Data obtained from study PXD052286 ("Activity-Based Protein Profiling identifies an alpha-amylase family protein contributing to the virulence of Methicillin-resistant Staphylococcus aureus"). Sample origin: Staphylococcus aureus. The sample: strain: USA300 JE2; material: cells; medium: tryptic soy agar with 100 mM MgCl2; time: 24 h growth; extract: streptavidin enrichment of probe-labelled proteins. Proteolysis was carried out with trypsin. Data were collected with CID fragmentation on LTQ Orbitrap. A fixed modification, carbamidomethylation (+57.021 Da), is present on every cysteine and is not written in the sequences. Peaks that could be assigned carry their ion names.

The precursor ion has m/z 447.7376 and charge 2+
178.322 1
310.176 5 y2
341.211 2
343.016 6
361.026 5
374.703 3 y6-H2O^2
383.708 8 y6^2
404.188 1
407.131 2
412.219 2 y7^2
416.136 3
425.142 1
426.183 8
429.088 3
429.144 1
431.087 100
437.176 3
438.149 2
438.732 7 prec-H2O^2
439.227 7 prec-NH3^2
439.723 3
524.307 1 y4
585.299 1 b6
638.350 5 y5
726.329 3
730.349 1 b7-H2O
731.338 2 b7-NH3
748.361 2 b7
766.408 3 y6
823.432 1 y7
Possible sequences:
1. AGQNTLYK	0.99
Mods: none | Calculated monoisotopic mass: 893.4607 Da | Share of listed intensity explained: 25% | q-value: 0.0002 | Order not fixed by the main ion series: T5-L6